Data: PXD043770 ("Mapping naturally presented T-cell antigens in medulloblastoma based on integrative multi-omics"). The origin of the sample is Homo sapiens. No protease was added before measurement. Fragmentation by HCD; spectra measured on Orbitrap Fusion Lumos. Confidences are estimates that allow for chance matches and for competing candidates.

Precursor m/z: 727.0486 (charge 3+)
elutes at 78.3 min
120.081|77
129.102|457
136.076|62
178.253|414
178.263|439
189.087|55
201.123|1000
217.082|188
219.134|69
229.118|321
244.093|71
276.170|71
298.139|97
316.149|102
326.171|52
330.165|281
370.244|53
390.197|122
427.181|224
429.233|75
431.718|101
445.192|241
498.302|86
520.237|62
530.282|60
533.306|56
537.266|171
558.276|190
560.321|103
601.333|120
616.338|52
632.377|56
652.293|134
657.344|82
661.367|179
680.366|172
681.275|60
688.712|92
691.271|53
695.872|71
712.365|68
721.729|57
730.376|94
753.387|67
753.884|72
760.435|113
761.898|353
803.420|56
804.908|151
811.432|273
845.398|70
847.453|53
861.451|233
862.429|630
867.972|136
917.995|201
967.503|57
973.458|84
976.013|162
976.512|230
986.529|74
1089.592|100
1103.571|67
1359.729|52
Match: DISELVYGAKLQPLDFKEN (0.99)
Mods: none
Molecular formula: C99H155N23O32
Theoretical neutral mass: 2178.1208 Da
Mass error: +1.4 ppm
Explained intensity: 67%
Protein's organism: Homo sapiens
Residues the ladder does not order: D1-I2, G8-A9, L11-Q12, P13-L14, K17-N19
Labelled peaks: 120.081 = imm. F, 136.076 = imm. Y, 189.087 = internal SE-28, 201.123 = a2, 217.082 = internal SE, 229.118 = b2, 244.093 = y2-18, 276.170 = internal FK, 298.139 = b3-18, 316.149 = b3, 326.171 = internal PLD, 330.165 = internal ISE, 370.244 = internal KLQ, 390.197 = y3, 427.181 = b4-18, 429.233 = internal SELV, 431.718 = y7^2, 445.192 = b4, 520.237 = y4-17, 530.282 = a5, 537.266 = y4, 558.276 = b5, 601.333 = internal PLDFK, 616.338 = y10^2, 652.293 = y5, 657.344 = b6, 680.366 = y12^2, 730.376 = internal PLDFKE, 753.387 = y13-17^2, 753.884 = y13-17^2+i, 761.898 = y13^2, 811.432 = y14^2, 845.398 = y7-17, 862.429 = y7, 867.972 = y15^2, 967.503 = y17-17^2, 973.458 = y8-17, 976.013 = y17^2, 976.512 = y17^2+i, 1103.571 = y9, 1359.729 = y12